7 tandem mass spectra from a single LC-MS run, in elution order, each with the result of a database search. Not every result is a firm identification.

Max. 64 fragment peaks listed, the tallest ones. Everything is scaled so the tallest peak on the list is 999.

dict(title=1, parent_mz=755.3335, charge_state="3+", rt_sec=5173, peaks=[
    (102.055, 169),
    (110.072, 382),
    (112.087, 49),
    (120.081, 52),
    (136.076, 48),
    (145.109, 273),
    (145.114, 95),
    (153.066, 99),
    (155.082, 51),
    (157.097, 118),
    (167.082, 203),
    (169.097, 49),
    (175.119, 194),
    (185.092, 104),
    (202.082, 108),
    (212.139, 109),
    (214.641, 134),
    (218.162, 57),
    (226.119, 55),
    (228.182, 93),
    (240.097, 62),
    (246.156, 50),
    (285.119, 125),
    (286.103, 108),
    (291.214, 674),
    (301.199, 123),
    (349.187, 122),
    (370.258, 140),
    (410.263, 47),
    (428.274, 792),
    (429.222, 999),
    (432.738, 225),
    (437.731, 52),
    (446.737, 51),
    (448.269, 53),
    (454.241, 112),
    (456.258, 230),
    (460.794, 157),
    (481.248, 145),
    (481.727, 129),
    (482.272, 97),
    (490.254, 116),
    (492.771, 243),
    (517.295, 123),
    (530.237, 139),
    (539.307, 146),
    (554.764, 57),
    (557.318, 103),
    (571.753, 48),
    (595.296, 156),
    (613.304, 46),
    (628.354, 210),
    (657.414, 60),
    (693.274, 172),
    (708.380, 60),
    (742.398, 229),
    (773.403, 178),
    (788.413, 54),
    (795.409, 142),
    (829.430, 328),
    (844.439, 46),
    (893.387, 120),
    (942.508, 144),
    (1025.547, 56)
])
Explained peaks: y1 +K[iTRAQ4plex] (291.214), y2 +H (428.274), y2++ (214.641), y3 +E (557.318), y4 +A (628.354), y5 +N (742.398), y6 +S (829.430), y7 +L (942.508), b1 +[iTRAQ4plex]-T (246.156), y2-H2O (410.263), y3-H2O (539.307), y8-CH4SO (1025.547), b3-H3PO4 (429.222), b5-H3PO4 (613.304), b5-H2O (693.274), b7-H3PO4 (893.387), a1 (218.162), int. PS-CO (157.097), int. PS-H2O (167.082), int. PS (185.092), int. SN (202.082), immonium E (102.055), immonium H (110.072), whole tag (145.109)
Match: [iTRAQ4plex]-TNS[Phospho]PSIS[Phospho]PSM[Oxidation]LSNAEHK[iTRAQ4plex] (very likely); alternatively [iTRAQ4plex]-TNS[Phospho]PS[Phospho]ISPSM[Oxidation]LSNAEHK[iTRAQ4plex] (long shot)
Too few site-determining ions to place the modification firmly.
Error: -2.2 ppm; From protein: Ataxin-2 (Atxn2, O70305)

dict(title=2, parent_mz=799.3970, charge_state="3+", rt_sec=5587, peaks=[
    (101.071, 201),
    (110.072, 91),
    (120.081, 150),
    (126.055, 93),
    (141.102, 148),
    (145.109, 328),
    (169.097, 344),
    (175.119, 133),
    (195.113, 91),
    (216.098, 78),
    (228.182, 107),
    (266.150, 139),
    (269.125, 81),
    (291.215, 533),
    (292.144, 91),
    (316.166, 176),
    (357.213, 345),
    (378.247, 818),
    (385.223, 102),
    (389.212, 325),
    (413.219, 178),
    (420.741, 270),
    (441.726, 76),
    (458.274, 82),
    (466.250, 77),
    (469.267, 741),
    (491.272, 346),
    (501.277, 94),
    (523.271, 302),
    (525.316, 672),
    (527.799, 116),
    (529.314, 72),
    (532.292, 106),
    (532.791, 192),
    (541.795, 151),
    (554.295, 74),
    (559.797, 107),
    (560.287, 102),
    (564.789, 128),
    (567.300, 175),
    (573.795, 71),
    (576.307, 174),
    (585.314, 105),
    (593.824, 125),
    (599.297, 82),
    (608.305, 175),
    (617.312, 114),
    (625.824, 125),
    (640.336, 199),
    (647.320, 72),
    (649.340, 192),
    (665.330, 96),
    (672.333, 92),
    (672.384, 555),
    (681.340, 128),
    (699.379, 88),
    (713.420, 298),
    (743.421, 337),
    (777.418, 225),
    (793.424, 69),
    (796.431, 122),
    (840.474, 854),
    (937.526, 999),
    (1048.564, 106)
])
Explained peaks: y1 +K[iTRAQ4plex] (291.215), y2 +S (378.247), y3 +F (525.316), y4 +F (672.384), y5 +A (743.421), y6 +P (840.474), y6++ (420.741), y7 +P (937.526), y7++ (469.267), b1 +[iTRAQ4plex]-M[Oxidation] (292.144), y8-NH3 (1048.564), b5-H3PO4 (777.418), b5-H3PO4++ (389.212), b7-H3PO4++ (466.250), b8-H3PO4++ (523.271), b9-H3PO4++ (573.795), b10-H3PO4++ (617.312), b11-H3PO4++ (681.340), int. PA-CO (141.102), int. PA (169.097), int. PP (195.113), int. NT (216.098), int. PPA (266.150), int. PGN (269.125), int. PAF (316.166), int. PPAF (413.219), int. PPAFF (560.287), int. PPAFFS (647.320), immonium Q (101.071), immonium F (120.081), whole tag (145.109)
Match: [iTRAQ4plex]-M[Oxidation]GSK[iTRAQ4plex]S[Phospho]PGNTSQPPAFFSK[iTRAQ4plex] (very likely); alternatively [iTRAQ4plex]-M[Oxidation]GS[Phospho]K[iTRAQ4plex]SPGNTSQPPAFFSK[iTRAQ4plex] (long shot)
Too few site-determining ions to place the modification firmly.
Error: +3.5 ppm; From protein: Nuclear receptor corepressor 2 (Ncor2, Q9WU42)

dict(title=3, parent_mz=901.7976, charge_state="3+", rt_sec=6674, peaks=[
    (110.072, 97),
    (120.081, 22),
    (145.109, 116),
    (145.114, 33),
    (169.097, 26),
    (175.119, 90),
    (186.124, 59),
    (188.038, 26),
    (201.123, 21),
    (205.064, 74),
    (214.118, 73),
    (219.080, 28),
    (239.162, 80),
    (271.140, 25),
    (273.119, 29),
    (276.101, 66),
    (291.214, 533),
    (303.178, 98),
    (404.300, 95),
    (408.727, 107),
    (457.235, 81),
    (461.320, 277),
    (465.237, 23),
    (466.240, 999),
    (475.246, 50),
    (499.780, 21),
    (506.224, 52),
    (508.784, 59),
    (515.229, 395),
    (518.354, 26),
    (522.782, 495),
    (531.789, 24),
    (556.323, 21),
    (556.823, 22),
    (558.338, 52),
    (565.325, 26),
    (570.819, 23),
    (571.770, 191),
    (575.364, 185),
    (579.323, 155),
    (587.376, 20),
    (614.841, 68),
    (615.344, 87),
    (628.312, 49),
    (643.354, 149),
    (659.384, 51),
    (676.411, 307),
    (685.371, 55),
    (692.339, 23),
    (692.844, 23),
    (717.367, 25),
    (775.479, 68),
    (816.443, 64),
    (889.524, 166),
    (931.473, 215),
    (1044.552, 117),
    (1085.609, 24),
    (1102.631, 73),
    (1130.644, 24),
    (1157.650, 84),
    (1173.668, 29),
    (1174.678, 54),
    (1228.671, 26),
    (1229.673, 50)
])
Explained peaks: y1 +K[iTRAQ4plex] (291.214), y2 +I (404.300), y3 +G (461.320), y4 +N (575.364), y5 +T (676.411), y6 +V (775.479), y7 +N (889.524), y10 +GGV (1102.631), y11 +A (1173.668), b2 +[iTRAQ4plex]-TK[iTRAQ4plex] (518.354), b6++ (515.229), b7++ +L (571.770), b8++ +L (628.312), b10++ +AG (692.339), y4-NH3 (558.338), y5-NH3 (659.384), y10-NH3 (1085.609), b3-H3PO4 (587.376), b5-H3PO4 (816.443), b5-H3PO4++ (408.727), b6-H3PO4 (931.473), b6-H3PO4++ (466.240), b6-H2O++ (506.224), b7-H3PO4 (1044.552), b7-H3PO4++ (522.782), b8-H3PO4 (1157.650), b8-H3PO4++ (579.323), b9-H3PO4 (1228.671), b9-H3PO4++ (614.841), b10-H3PO4++ (643.354), int. VN-CO (186.124), int. VT (201.123), int. GM[Oxidation] (205.064), int. VN (214.118), int. M[Oxidation]A (219.080), int. GVN (271.140), int. TNG (273.119), int. AGM[Oxidation] (276.101), whole tag (145.109), b9-H3PO4++ iso1 (615.344), b10++ iso1 (692.844)
Match: [iTRAQ4plex]-TK[iTRAQ4plex]S[Phospho]NDDLLAGM[Oxidation]AGGVNVTNGIK[iTRAQ4plex] (likely); alternatively [iTRAQ4plex]-T[Phospho]K[iTRAQ4plex]SNDDLLAGM[Oxidation]AGGVNVTNGIK[iTRAQ4plex] (long shot)
Too few site-determining ions to place the modification firmly.
From protein: Cytospin-A (Specc1l, Q2KN98)

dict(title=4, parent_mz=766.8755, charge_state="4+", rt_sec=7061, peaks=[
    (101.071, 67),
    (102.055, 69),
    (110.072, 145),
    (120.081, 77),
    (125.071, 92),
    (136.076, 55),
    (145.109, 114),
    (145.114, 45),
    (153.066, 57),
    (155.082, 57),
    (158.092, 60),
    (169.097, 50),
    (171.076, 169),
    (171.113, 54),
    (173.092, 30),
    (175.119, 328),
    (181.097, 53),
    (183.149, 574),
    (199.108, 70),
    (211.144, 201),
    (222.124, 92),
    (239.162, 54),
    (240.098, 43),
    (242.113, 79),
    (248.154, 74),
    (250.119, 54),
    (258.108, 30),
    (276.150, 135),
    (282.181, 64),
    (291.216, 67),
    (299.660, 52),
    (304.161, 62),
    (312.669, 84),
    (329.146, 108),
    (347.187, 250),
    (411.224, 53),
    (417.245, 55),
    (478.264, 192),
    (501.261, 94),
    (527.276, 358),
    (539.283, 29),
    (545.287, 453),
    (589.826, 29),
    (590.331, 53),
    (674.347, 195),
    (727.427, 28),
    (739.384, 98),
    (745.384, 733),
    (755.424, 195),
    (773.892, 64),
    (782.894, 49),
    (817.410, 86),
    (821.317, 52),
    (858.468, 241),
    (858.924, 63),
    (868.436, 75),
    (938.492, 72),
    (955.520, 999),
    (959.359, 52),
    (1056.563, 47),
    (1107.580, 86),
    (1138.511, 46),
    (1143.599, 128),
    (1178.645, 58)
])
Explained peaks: y1 +R (175.119), y2 +E (304.161), y3 +I (417.245), y5 +EQ (674.347), y6 +A (745.384), y7 +I (858.468), y8 +P (955.520), y8++ (478.264), y9 +T (1056.563), y10 +S (1143.599), b1 +[iTRAQ4plex]-M (276.150), b2 +A (347.187), b4 +PT (545.287), b6 +PI (755.424), y1-NH3 (158.092), y8-NH3 (938.492), b4-H2O (527.276), b10-H3PO4 (1178.645), b10-H3PO4++ (589.826), b13-H3PO4++ (739.384), b14-H3PO4++ (782.894), a1 (248.154), a6 (727.427), int. TA-H2O (155.082), int. AP (169.097), int. PT-CO (171.113), int. TA (173.092), int. PT-H2O (181.097), int. PI-CO (183.149), int. PT (199.108), int. PI (211.144), int. EQ-H2O (240.098), int. EQ (258.108), int. PIA (282.181), int. AEQ (329.146), int. PIAE (411.224), int. PIAEQ (539.283), immonium Q (101.071), immonium E (102.055), whole tag (145.109)
Match: [iTRAQ4plex]-MAPTPIPTRS[Phospho]PSDSSTASTPIAEQIER (likely); alternatively [iTRAQ4plex]-MAPTPIPT[Phospho]RSPSDSSTASTPIAEQIER (long shot)
Too few site-determining ions to place the modification firmly.
From protein: Drebrin (Dbn1, Q9QXS6)

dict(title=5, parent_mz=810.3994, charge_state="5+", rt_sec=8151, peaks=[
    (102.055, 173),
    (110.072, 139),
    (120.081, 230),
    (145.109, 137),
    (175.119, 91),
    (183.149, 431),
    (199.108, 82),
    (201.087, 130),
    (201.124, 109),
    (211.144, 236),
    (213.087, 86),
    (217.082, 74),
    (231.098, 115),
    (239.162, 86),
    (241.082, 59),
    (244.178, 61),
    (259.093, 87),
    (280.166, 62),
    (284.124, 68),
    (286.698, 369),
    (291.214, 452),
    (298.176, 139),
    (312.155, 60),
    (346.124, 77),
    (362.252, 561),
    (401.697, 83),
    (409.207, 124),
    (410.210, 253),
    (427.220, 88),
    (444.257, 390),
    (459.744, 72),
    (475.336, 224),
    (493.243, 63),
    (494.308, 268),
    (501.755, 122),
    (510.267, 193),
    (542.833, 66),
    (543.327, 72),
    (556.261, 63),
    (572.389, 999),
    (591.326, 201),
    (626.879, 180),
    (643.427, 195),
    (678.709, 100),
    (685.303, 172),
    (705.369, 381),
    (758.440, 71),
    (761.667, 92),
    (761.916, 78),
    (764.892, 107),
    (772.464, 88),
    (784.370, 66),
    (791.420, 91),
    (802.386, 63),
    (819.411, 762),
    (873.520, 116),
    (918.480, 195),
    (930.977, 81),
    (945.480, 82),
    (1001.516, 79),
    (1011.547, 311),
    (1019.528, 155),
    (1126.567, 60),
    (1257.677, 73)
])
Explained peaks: y1 +K[iTRAQ4plex] (291.214), y2 +A (362.252), y3 +L (475.336), y4 +P (572.389), y4++ (286.698), y5 +A (643.427), y6 +E (772.464), y7 +T (873.520), y11 (1257.677), b1 +[iTRAQ4plex]-V (244.178), b3 +AE (444.257), b4 +F (591.326), b5 +N (705.369), b6 +N (819.411), b7 +V (918.480), b8 +T (1019.528), y15-H3PO4++ (930.977), b6-NH3 (802.386), b8-H2O (1001.516), a6 (791.420), int. PL-CO (183.149), int. TP (199.108), int. AE (201.087), int. VT (201.124), int. PL (211.144), int. ET-H2O (213.087), int. SE (217.082), int. ET (231.098), int. EE-H2O (241.082), int. EE (259.093), int. VTP-H2O (280.166), int. VTP (298.176), int. SEE (346.124), int. PLSE (427.220), int. PLSEE (556.261), int. PLSEEE (685.303), immonium E (102.055), immonium F (120.081), whole tag (145.109)
Match: [iTRAQ4plex]-VAEFNNVTPLSEEEVTSVK[iTRAQ4plex]DM[Oxidation]S[Phospho]PSAETEAPLAK[iTRAQ4plex] (likely); alternatively [iTRAQ4plex]-VAEFNNVTPLS[Phospho]EEEVTSVK[iTRAQ4plex]DM[Oxidation]SPSAETEAPLAK[iTRAQ4plex] (long shot); alternatively [iTRAQ4plex]-VAEFNNVTPLSEEEVTS[Phospho]VK[iTRAQ4plex]DM[Oxidation]SPSAETEAPLAK[iTRAQ4plex] (long shot)
Too few site-determining ions to place the modification firmly.
From protein: Microtubule-associated protein 4 (Map4, P27546)

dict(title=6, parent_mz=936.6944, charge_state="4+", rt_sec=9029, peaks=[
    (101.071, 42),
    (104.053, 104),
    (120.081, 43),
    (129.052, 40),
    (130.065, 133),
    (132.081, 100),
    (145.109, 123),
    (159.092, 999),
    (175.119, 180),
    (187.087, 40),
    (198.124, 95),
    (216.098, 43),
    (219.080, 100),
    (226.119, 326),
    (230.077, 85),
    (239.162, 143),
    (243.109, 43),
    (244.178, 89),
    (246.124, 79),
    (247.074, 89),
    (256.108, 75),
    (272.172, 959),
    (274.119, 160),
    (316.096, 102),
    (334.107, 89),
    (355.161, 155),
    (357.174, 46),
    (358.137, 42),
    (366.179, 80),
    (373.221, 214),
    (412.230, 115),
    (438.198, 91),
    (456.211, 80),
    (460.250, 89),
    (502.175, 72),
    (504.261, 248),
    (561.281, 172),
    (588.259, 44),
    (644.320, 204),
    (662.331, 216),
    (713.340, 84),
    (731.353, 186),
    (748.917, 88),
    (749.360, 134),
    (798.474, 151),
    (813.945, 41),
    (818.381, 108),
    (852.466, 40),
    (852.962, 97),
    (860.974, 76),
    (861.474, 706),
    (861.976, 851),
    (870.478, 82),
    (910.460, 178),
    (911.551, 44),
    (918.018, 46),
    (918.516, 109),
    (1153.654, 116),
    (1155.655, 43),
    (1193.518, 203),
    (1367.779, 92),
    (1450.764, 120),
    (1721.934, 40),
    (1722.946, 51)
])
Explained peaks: y1 +R (175.119), y2 +P (272.172), y14++ (910.460), b1 +[iTRAQ4plex]-V (244.178), b2 +E (373.221), b3 +M (504.261), b4 +G (561.281), b5 +T (662.331), b6 +S (749.360), b10 (1193.518), y4-H3PO4 (412.230), y6-H3PO4 (798.474), y7-H3PO4 (911.551), y9-H3PO4 (1153.654), y11-H3PO4 (1367.779), y12-H3PO4++ (748.917), y14-H3PO4 (1721.934), y14-H3PO4++ (861.474), y15-H3PO4++ (918.018), b5-H2O (644.320), b6-H2O (731.353), b7-H2O (818.381), int. PQ-CO (198.124), int. SQ (216.098), int. MS (219.080), int. PQ (226.119), int. ND (230.077), int. QN (243.109), int. SW-CO (246.124), int. DM (247.074), int. SW-H2O (256.108), int. SW (274.119), int. DMS-H2O (316.096), int. DMS (334.107), int. PQE (355.161), int. QND (358.137), int. PQET (456.211), immonium Q (101.071), immonium M (104.053), immonium W (159.092), whole tag (145.109), y14-H3PO4++ iso1 (861.976), y14-H3PO4 iso1 (1722.946)
Match: [iTRAQ4plex]-VEMGTSSQNDVDMSWIPQETLNQINK[iTRAQ4plex]AS[Phospho]PR (near certain)
Error: -2.4 ppm; From protein: Translocon-associated protein subunit alpha (Ssr1, Q9CY50)

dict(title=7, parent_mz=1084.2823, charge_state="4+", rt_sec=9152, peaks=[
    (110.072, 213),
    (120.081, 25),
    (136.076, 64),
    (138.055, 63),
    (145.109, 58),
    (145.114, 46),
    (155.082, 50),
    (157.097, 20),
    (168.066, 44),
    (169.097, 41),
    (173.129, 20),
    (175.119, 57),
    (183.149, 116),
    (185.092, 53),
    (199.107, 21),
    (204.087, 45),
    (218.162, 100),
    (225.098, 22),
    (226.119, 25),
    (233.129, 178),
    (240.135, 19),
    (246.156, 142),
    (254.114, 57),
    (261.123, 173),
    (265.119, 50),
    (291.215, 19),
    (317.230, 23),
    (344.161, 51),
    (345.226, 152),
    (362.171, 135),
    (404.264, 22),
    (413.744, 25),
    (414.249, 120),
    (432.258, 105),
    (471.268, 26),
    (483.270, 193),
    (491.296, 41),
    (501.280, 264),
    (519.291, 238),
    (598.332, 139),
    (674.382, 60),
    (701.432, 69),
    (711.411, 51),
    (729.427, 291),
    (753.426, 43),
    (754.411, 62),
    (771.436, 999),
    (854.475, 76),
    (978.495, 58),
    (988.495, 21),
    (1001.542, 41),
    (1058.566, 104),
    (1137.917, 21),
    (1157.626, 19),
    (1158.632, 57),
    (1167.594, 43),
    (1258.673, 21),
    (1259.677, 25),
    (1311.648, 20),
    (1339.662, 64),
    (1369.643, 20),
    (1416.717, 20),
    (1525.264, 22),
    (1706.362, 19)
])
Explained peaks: y1 +R (175.119), y6 (674.382), y7 +P (771.436), b1 +[iTRAQ4plex]-T (246.156), b2 +V (345.226), b3 +S (432.258), b4 +S (519.291), b6 +PI (729.427), y7-H2O (753.426), y7-NH3 (754.411), y8-H3PO4 (854.475), y9-H3PO4 (1001.542), y10-H3PO4 (1058.566), y11-H3PO4 (1157.626), y12-H3PO4 (1258.673), b3-H2O (414.249), b4-H2O (501.280), b5-H2O (598.332), b6-H2O (711.411), a1 (218.162), a2 (317.230), a3 (404.264), a4 (491.296), a6 (701.432), int. PG (155.082), int. VG (157.097), int. SP (185.092), int. TP (199.107), int. SH (225.098), int. PY-CO (233.129), int. PY (261.123), int. YT (265.119), int. PYT-H2O (344.161), int. PYT (362.171), immonium H (110.072), immonium F (120.081), immonium Y (136.076), whole tag (145.109), y12-H3PO4 iso1 (1259.677)
Match: [iTRAQ4plex]-TVSSPIPYTPSPSSSRPIS[Phospho]PGLSYASHTVGFT[Phospho]PPTSLTR (likely); alternatively [iTRAQ4plex]-TVSSPIPY[Phospho]TPSPSSSRPISPGLSYASHTVGFT[Phospho]PPTSLTR (long shot)
Too few site-determining ions to place the modification firmly.

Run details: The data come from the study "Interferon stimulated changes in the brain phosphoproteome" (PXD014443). Taxonomy: Mus musculus. Sample details: material: primary astrocytes; extract: singly phosphorylated peptides; fraction: 2. Protein cleavage by trypsin. For these measurements the instrument was Q Exactive.